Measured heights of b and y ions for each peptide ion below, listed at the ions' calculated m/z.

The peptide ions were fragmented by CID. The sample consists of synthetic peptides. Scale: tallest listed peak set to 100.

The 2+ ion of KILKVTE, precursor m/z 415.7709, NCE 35
148.060 13 y1+
242.186 12 b2+
249.108 23 y2+
342.244 10 b6++
348.177 4 y3+
351.723 8 y6++
355.270 12 b3+
476.271 15 y4+
483.365 8 b4+
582.434 14 b5+
589.356 100 y5+
683.481 13 b6+
702.440 100 y6+

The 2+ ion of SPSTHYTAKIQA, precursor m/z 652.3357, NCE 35
218.114 10 y2+
272.124 5 b3+
331.198 17 y3+
337.151 4 b6++
373.172 4 b4+
423.193 3 b8++
459.293 20 y4+
466.253 48 y8++
487.241 11 b9++
510.231 24 b5+
516.777 48 y9++
530.330 18 y5+
543.783 44 b10++
560.293 48 y10++
607.812 100 b11++
608.820 75 y11++
631.377 42 y6+
673.294 28 b6+
774.342 25 b7+
794.441 61 y7+
845.379 46 b8+
931.500 38 y8+
973.474 34 b9+
1032.547 13 y9+
1086.558 65 b10+
1119.579 3 y10+

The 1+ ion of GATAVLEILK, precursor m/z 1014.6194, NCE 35
301.151 3 b4+
373.281 12 y3+
400.219 17 b5+
502.324 21 y4+
513.303 24 b6+
615.408 35 y5+
642.346 83 b7+
714.476 12 y6+
755.430 100 b8+
785.513 9 y7+
868.514 32 b9+
886.561 10 y8+

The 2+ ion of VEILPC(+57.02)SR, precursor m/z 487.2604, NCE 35
229.118 39 b2+
260.121 2 y4++
342.202 32 b3+
373.205 4 y6++
437.726 3 y7++
455.286 55 b4+
519.234 100 y4+
632.318 33 y5+
745.403 71 y6+
874.445 2 y7+